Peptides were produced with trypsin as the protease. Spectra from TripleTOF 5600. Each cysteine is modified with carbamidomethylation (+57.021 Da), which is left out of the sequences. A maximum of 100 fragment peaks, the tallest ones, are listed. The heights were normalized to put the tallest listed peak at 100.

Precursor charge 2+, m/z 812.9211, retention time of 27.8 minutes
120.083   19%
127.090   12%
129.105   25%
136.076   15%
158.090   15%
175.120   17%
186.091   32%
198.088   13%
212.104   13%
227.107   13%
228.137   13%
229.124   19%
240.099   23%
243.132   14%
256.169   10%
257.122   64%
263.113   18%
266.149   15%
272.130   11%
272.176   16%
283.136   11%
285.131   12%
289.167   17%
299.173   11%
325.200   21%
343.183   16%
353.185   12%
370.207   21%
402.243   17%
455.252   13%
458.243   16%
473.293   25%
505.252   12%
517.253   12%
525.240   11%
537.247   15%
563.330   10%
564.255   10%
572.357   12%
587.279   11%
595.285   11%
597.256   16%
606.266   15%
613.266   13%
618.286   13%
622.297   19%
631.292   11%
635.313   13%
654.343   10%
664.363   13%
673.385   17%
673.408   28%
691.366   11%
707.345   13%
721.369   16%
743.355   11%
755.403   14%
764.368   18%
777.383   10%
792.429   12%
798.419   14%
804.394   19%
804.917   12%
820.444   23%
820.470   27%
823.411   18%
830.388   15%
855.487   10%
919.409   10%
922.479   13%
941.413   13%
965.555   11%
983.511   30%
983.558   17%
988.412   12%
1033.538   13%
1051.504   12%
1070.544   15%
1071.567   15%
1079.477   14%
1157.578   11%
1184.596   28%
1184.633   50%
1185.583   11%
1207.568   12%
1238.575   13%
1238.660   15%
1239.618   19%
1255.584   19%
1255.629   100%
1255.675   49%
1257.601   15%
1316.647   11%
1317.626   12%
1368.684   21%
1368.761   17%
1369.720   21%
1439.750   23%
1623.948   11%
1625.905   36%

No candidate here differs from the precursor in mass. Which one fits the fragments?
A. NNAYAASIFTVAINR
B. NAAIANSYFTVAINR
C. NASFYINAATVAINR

Option B. b and y ions matched to peaks: 6 for A, 14 for B and 7 for C.

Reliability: almost certain
Annotation: 120.083 immonium F, 136.076 immonium Y, 158.090 a2, 175.120 y1, 186.091 b2, 229.124 a3, 240.099 b3-NH3, 257.122 b3, 272.130 y2-NH3, 289.167 y2, 353.185 b4-NH3, 370.207 b4, 402.243 y3, 572.357 y5, 673.408 y6, 804.394 prec-NH3^2, 820.470 y7, 983.511 y8, 1070.544 y9, 1184.596 y10, 1255.629 y11, 1439.750 y13